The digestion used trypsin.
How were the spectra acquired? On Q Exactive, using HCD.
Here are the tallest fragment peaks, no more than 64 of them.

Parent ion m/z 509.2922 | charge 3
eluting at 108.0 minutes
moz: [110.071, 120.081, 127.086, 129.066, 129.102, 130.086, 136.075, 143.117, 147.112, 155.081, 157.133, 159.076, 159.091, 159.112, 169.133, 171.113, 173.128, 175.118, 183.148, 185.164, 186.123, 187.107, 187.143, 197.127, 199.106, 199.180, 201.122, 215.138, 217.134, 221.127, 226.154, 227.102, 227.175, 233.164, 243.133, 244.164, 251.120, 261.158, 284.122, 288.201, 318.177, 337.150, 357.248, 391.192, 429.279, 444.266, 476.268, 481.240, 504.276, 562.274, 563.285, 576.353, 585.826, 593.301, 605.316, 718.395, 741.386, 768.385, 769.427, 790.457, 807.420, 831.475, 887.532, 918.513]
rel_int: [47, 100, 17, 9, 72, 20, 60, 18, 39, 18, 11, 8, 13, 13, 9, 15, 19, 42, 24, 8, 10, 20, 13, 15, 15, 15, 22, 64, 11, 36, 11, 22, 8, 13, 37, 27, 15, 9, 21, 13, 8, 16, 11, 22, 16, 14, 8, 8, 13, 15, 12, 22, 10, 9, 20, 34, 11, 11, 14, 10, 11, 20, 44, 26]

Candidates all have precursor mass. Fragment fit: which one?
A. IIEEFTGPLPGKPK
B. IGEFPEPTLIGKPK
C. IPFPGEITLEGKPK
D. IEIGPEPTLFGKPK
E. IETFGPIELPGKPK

The answer is D.

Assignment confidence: secure, 99%
Labelled peaks: imm F = 120.081, y1-H2O = 129.102, y1-NH3 = 130.086, y1 = 147.112, a2 = 215.138, y2-H2O = 226.154, b2 = 243.133, y2 = 244.164, int(GPE) = 284.122, int(LFG) = 318.177, y4 = 429.279, y8^2 = 444.266, y5 = 576.353, y11^2 = 585.826, y8 = 887.532